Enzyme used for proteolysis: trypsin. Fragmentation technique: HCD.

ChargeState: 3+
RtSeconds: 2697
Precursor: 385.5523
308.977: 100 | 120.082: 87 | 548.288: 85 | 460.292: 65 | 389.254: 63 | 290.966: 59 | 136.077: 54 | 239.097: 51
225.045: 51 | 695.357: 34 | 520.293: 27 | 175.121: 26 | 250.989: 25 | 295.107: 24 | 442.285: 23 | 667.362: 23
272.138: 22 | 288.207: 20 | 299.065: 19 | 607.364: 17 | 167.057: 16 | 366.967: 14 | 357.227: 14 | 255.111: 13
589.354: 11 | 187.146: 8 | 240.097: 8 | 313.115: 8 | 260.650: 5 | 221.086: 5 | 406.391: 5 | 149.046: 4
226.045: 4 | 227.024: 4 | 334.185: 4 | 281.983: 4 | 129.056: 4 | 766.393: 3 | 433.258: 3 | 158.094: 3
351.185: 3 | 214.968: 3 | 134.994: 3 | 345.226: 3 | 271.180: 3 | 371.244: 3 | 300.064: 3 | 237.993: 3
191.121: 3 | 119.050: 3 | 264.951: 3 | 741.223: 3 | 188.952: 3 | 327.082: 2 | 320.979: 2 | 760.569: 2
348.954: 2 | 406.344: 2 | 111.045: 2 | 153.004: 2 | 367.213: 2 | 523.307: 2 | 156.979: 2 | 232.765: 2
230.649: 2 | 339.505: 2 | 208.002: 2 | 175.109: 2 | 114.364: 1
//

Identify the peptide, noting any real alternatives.
DRLYFATLR [99%]

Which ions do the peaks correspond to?
- 175.121: y1
- 288.207: y2
- 389.254: y3
- 460.292: y4
- 230.649: y4++
- 607.364: y5
- 272.138: b2
- 548.288: b4
- 695.357: b5
- 766.393: b6
- 158.094: y1-NH3
- 271.180: y2-NH3
- 371.244: y3-H2O
- 442.285: y4-H2O
- 589.354: y5-H2O
- 433.258: y7-H2O++
- 255.111: b2-NH3
- 367.213: b3-H2O
- 357.227: a3
- 520.293: a4
- 667.362: a5
- 120.082: imm. F
- 136.077: imm. Y

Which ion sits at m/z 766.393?
You are looking at b6 at m/z 766.393, which corresponds to the first 6 residues (DRLYFA), charge 1+.

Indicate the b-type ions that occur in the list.
b2, b4, b5 and b6.